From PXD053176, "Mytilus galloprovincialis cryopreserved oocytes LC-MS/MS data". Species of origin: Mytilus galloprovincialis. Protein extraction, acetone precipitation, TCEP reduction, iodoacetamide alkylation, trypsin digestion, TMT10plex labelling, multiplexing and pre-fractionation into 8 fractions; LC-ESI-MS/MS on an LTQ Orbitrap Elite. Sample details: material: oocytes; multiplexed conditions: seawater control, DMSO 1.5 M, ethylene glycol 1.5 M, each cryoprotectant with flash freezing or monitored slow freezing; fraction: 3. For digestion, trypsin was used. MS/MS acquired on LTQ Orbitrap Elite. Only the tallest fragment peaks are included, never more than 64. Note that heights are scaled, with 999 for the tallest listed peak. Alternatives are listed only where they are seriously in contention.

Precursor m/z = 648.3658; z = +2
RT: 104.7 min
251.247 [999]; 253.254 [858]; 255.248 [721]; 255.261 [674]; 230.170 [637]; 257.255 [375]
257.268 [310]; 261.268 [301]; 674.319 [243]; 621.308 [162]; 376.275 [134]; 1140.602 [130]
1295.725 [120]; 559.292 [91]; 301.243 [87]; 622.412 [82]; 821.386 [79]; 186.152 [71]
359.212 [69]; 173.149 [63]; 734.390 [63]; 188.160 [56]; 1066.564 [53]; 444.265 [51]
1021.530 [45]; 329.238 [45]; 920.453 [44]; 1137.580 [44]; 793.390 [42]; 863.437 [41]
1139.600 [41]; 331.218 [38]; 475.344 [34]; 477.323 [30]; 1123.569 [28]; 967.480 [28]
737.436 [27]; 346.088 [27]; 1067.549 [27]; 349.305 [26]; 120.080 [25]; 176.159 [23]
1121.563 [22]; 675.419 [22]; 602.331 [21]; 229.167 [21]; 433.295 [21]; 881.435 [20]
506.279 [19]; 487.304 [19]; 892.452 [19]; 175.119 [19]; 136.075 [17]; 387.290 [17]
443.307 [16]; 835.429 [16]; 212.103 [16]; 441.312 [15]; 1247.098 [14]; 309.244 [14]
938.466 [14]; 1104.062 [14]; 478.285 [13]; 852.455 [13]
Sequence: (tmt)-VDDDFVK(tmt), probability 85%
PTMs: a TMT 6/10/11-plex tag on the N-terminus and a TMT 6/10/11-plex tag on K7
Molecular formula: C53[13C]8H96N10[15N]2O18
Theoretical neutral mass: 1294.7175 Da
Matched intensity: 23%
Termini: one end was not made by the enzyme
Order not shown by the fragments: none
Peak identities:
376.275,y1
475.344,y2
622.412,y3
737.436,y4
329.238,b1
444.265,b2
559.292,b3
674.319,b4
821.386,b5
920.453,b6
301.243,a1
793.390,a5
1295.725,prec
120.080,Imm-F
230.170,intact tag